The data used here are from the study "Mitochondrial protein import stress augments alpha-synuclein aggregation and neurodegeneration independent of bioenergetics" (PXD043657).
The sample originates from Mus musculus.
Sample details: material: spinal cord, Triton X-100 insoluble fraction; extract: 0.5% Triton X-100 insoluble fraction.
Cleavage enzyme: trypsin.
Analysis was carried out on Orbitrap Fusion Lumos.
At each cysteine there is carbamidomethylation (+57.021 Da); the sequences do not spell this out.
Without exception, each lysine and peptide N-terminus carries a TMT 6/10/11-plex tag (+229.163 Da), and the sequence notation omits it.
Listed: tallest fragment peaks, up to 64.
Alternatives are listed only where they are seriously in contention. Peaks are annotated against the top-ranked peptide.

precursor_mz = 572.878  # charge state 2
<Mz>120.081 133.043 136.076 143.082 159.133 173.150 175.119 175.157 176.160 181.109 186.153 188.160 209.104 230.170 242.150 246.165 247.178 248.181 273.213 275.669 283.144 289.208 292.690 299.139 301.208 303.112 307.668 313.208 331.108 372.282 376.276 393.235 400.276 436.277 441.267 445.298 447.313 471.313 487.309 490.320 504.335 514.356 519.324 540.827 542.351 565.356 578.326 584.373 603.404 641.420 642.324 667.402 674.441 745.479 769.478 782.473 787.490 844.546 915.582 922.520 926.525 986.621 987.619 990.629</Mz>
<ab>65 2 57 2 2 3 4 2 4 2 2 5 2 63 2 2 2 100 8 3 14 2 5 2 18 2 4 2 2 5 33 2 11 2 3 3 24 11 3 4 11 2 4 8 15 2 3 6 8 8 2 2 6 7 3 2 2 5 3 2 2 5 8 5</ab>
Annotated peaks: 376.276 y1 +K, 504.335 y2 +Q, 603.404 y3 +V, 674.441 y4 +A, 745.479 y5 +A, 844.546 y6 +V, 301.208 b1 +A, 400.276 b2 +V, 471.313 b3 +A, 542.351 b4 +A, 641.420 b5 +V, 769.478 b6 +Q, 487.309 y2-NH3, 273.213 a1, 372.282 a2, 514.356 a4, 242.150 VAA internal, 230.170 whole tag
Assignment: AVAAVQK [0.99]
PTMs: only the fixed ones
Bonds covered: 6 of 6